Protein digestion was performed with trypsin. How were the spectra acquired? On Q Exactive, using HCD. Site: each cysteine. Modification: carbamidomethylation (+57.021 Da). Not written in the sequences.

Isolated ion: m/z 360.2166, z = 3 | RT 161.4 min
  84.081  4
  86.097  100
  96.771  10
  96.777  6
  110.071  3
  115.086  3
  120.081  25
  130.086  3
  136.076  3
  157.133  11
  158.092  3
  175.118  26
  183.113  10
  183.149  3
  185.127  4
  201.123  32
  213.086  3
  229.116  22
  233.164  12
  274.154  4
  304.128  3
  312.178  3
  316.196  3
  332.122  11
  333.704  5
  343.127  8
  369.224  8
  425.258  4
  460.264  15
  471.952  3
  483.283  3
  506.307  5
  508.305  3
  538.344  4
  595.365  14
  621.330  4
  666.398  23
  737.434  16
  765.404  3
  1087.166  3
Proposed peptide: LDLAAGLLHR, probability 99%
Formula: C48H83N15O13 | Calculated monoisotopic mass: 1077.6295 Da | Share of listed intensity explained: 66% | Bonds covered: 9 of 9 | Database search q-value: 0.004 | Observed mass: 1077.628 Da
Assignments: 86.097 [imm L/I] | 110.071 [imm H] | 157.133 [internal LA-CO] | 158.092 [y1-NH3] | 175.118 [y1] | 185.127 [internal LA] | 201.123 [a2] | 229.116 [b2] | 312.178 [y2] | 333.704 [y6++] | 369.224 [y7++] | 425.258 [y3] | 483.283 [y9++] | 538.344 [y4] | 595.365 [y5] | 666.398 [y6] | 737.434 [y7]